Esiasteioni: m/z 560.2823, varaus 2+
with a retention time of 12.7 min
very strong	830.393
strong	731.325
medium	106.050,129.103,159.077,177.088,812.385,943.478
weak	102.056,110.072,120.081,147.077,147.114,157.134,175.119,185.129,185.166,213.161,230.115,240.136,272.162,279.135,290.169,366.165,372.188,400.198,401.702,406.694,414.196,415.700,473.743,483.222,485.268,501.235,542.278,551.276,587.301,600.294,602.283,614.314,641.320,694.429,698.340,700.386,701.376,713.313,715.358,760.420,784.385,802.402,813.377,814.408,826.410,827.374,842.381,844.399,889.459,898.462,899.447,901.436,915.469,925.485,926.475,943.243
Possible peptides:
1) TEELNKEVAS | 0.99
Precursor mass error: +4.0 ppm | Matched intensity: 29% | Source protein: Keratin, type I cytoskeletal 16 (KRT16, P08779) | Precursor neutral mass: 1118.550 Da | Termini: one end was not made by the enzyme | Residues the ladder does not order: T1-E2, L4-K6
Explained peaks: 106.050 = y1 | 177.088 = y2 | 760.420 = y7 | 889.459 = y8 | 715.358 = b6 | 844.399 = b7 | 943.478 = b8 | 159.077 = y2-H2O | 501.235 = y9-NH3++ | 698.340 = b6-NH3 | 826.410 = b7-H2O | 827.374 = b7-NH3 | 414.196 = b7-NH3++ | 551.276 = precursor-H2O++ | 372.188 = NKE internal | 102.056 = imm(E)

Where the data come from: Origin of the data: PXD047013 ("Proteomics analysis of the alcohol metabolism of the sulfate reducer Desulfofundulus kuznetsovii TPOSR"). The biological material was derived from Desulfofundulus sp. TPOSR. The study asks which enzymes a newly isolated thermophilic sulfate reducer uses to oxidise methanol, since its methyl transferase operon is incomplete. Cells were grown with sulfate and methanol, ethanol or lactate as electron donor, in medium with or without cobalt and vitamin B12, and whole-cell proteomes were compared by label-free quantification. Sample conditions: strain: TPOSR (DSM 110707); genome: GCF_011393055.1; material: cells; time: mid-exponential phase. The protease here was trypsin. The peptide ions were fragmented by HCD; the mass spectrometer was Orbitrap Exploris 480.